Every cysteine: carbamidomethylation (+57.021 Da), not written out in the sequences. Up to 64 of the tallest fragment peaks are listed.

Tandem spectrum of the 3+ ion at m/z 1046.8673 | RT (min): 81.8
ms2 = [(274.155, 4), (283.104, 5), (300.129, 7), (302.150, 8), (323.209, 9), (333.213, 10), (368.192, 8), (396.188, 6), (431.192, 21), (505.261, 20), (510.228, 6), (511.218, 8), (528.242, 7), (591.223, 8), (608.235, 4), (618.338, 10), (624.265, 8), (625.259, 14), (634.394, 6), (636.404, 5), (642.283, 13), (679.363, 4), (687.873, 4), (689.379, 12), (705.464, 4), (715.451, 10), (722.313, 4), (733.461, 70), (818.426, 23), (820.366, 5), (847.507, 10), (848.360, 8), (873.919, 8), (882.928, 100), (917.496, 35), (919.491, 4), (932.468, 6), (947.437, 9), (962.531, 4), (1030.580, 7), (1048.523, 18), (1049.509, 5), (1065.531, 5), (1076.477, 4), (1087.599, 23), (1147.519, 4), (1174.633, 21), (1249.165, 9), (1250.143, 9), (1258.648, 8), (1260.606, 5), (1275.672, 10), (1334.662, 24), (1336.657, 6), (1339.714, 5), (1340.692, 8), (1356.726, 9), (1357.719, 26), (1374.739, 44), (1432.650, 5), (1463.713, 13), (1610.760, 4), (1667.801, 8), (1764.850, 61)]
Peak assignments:
y3 +SVK: 333.21
y5 +GD: 505.26
y7 +AL: 689.38
y8 +E: 818.43
y9 +V: 917.50
y10 +I: 1030.58
y11 +G: 1087.60
y12 +S: 1174.63
y13 +C: 1334.66
y14 +E: 1463.71
y15 +F: 1610.76
y16 +G: 1667.80
y17 +P: 1764.85
y17++: 882.93
y18++ +V: 932.47
y24++: 1249.17
b3 +QGN: 300.13
b5 +ID: 528.24
b6 +N: 642.28
b10: 1065.53
b12 +PL: 1275.67
b13 +V: 1374.74
b13++: 687.87
y17-H2O++: 873.92
b3-NH3: 283.10
b4-NH3: 396.19
b5-H2O: 510.23
b5-NH3: 511.22
b6-NH3: 625.26
b7-NH3: 722.31
b12-NH3: 1258.65
b13-H2O: 1356.73
b13-NH3: 1357.72
b13-NH3++: 679.36
int(PGF): 302.15
int(PPK): 323.21
int(PGFE): 431.19
int(PGFEC): 591.22
int(PPKTPL): 634.39
int(PKTPLV): 636.40
Assignment: QGNIDNPPKTPLVPGFECSGIVEALGDSVK
ID confidence: confident, 99%
Monoisotopic mass: 3137.5703 Da
Mass error: +3.1 ppm
Intensity explained: 73%
Backbone bonds with an ion: 18 of 29
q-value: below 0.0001
Measured neutral mass: 3137.580 Da
Residues whose order the peaks leave open: Q1-N3, I4-D5, P7-T10, P11-L12, A24-L25, G26-D27, S28-K30

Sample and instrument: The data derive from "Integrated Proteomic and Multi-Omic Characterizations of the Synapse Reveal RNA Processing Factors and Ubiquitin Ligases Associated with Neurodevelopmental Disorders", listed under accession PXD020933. Species in the dataset: Homo sapiens and Mus musculus. The protein sample was treated with trypsin for digestion. Data were collected with HCD fragmentation on Q Exactive.